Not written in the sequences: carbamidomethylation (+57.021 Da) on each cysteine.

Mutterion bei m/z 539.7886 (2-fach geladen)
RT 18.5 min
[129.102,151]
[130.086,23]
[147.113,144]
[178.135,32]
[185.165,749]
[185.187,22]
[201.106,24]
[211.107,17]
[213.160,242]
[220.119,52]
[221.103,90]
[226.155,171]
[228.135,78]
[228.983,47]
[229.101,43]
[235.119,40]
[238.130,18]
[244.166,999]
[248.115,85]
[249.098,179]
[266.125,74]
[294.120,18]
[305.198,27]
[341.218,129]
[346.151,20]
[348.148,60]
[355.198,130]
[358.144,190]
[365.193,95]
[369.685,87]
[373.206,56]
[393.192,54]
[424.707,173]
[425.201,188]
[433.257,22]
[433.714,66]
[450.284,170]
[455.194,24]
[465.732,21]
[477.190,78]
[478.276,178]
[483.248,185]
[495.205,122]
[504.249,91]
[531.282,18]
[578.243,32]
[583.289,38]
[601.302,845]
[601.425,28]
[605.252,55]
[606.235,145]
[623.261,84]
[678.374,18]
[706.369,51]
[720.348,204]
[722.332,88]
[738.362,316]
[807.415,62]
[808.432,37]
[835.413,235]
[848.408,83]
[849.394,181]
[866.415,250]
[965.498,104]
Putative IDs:
1. IVQHPMEPK, probability 0.99
PTMs: none; Chemical formula: C48H79N13O13S; Monoisotopic mass: 1077.5641 Da; Explained intensity: 83%; Bond coverage: 8 of 8; Order not fixed by the main ion series: none
Peak identities: 147.11 [y_1], 244.17 [y_2], 373.21 [y_3], 504.25 [y_4], 601.30 [y_5], 738.36 [y_6], 369.69 [y_6 2+], 866.42 [y_7], 433.71 [y_7 2+], 483.25 [y_8 2+], 213.16 [b_2], 341.22 [b_3], 478.28 [b_4], 706.37 [b_6], 835.41 [b_7], 129.10 [y_1-H2O], 130.09 [y_1-NH3], 226.16 [y_2-H2O], 355.20 [y_3-H2O], 583.29 [y_5-H2O], 720.35 [y_6-H2O], 848.41 [y_7-H2O], 849.39 [y_7-NH3], 424.71 [y_7-H2O 2+], 425.20 [y_7-NH3 2+], 185.17 [a_2], 450.28 [a_4], 678.37 [a_6], 807.42 [a_7], 531.28 [parent-NH3 2+], 201.11 [internal-PM-CO], 228.14 [internal-VQ], 229.10 [internal-PM], 235.12 [internal-HP], 238.13 [internal-QH-CO], 266.13 [internal-QH], 358.14 [internal-PME], 365.19 [internal-VQH], 455.19 [internal-PMEP], 495.21 [internal-HPME]

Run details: Protease for the digest: trypsin. Spectra were acquired by HCD fragmentation; the instrument was Orbitrap Exploris 480.